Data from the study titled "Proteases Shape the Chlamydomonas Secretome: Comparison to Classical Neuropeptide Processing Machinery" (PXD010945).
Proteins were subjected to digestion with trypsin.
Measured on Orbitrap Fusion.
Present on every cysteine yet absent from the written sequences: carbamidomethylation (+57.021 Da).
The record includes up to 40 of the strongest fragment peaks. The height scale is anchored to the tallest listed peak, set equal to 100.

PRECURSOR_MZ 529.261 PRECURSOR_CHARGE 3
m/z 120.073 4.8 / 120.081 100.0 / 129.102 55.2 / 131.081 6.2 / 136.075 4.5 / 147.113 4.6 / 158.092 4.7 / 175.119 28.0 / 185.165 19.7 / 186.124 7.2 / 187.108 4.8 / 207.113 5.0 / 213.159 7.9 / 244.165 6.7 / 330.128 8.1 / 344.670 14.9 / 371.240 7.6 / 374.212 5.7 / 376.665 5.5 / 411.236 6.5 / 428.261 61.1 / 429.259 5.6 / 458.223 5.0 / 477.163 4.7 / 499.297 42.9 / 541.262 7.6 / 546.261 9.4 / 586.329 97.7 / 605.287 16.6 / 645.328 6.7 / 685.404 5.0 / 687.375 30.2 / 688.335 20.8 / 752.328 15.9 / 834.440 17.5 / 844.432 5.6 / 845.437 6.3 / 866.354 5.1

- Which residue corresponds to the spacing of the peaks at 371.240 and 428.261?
  Gap 57.021: glycine (G), residue mass 57.021.

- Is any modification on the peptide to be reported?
  Yes, the peptide is modified: oxidation on M6.

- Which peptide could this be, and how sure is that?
  FKDDVM(ox)FTSAGPVR
Reliability: very high
Next best: nothing close

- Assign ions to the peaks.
  175.119 = y1+ +R; 371.240 = y3+ +PV; 186.124 = y3++; 428.261 = y4+ +G; 499.297 = y5+ +A; 586.329 = y6+ +S; 687.375 = y7+ +T; 834.440 = y8+ +F; 605.287 = b5+; 752.328 = b6+ +M(ox); 376.665 = b6++; 158.092 = y1-NH3+; 411.236 = y4-NH3+; 330.128 = int. DDV; 458.223 = int. KDDV; 477.163 = int. DDVM(ox); 120.081 = Imm-F